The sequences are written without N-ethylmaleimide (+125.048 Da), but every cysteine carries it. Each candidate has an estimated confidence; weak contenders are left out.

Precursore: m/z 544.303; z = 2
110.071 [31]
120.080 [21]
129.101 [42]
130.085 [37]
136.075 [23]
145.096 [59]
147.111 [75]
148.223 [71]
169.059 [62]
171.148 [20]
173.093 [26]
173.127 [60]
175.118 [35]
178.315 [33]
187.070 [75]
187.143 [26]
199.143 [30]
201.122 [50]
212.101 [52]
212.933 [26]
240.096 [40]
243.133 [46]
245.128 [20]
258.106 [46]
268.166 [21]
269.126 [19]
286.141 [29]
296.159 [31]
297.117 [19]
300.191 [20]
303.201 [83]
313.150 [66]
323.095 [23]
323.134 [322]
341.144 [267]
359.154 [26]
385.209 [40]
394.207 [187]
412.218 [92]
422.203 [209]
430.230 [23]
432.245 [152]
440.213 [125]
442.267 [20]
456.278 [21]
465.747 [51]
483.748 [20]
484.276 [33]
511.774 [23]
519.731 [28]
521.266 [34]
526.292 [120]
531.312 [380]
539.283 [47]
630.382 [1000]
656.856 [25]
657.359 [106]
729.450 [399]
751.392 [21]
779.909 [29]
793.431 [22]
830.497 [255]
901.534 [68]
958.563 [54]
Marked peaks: 147.11: y1+, 303.20: y3+, 432.25: y4+, 531.31: y5+, 630.38: y6+, 729.45: y7+, 830.50: y8+, 901.53: y9+, 958.56: y10+, 187.07: b2+, 258.11: b3+, 359.15: b4+, 129.10: y1-H2O+, 130.09: y1-NH3+, 442.27: y9-H2O++, 169.06: b2-H2O+, 240.10: b3-H2O+, 341.14: b4-H2O+, 440.21: b5-H2O+, 539.28: b6-H2O+, 145.10: internal-AT-CO, 171.15: internal-VV-CO, 173.09: internal-AT, 173.13: internal-TV-CO, 199.14: internal-VV, 201.12: internal-TV, 286.14: internal-VEG, 300.19: internal-TVV, 385.21: internal-VVEG
Peptide: EGATVVVEGVK (almost certain, 99%)
Share of listed intensity explained: 65%
Backbone bonds with an ion: 9 of 10
Residues whose order the peaks leave open: G9-V10

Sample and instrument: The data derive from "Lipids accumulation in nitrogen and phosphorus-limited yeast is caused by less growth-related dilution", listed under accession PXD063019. Organisms in this study: Yarrowia lipolytica and Rhodotorula toruloides. Sample conditions: strain: IFO0880; material: cells; method: label-free data-dependent acquisition, Orbitrap Fusion Lumos. The protease used was trypsin. Fragmented by HCD.